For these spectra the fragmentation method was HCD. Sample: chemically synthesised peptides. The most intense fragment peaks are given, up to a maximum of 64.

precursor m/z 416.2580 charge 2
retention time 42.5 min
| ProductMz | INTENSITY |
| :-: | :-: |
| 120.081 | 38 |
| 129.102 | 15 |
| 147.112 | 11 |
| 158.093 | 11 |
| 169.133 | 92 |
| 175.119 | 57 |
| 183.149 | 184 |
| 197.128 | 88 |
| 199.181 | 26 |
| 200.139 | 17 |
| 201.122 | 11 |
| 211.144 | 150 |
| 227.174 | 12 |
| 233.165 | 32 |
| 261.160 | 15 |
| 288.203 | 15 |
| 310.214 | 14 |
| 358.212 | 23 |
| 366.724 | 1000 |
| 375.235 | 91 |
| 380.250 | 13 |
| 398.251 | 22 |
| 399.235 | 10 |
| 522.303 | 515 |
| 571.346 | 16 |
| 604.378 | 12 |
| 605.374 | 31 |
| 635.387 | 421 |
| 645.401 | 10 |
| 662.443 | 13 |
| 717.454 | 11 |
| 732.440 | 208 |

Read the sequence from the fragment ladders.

Precursor m/z 416.2580, charge 2+, neutral mass 830.501 Da.

y ladder as read from the C-terminus, with water plus a proton (19.018) as the base:
y1 175.119: +156.101 = R
y2 288.203: +113.084 = L/I
y3 375.235: +87.032 = S
y4 522.303: +147.068 = F
y5 635.387: +113.084 = L/I
y6 732.440: +97.053 = P
From the final y ion to the whole peptide (MH+): 99.07 = V

b ions: N-terminus first, starting mass one proton (1.007):
b2 197.128: +196.121 = a gap that may be P + V (this step gives no order)
b3 310.214: +113.086 = L/I

The peptide assignment is VPLFSLR, for which the calculated mass is 830.501 Da. The mass differences alone cannot distinguish L from I.

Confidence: 99%
What each peak is:
120.081 → imm. F
158.093 → y1-NH3+
169.133 → a2+
175.119 → y1+
183.149 → int(PL-CO)
197.128 → b2+
201.122 → int(SL)
211.144 → int(PL)
233.165 → int(LF-CO)
261.160 → int(LF)
288.203 → y2+
310.214 → b3+
358.212 → y3-NH3+
366.724 → y6++
375.235 → y3+
522.303 → y4+
635.387 → y5+
732.440 → y6+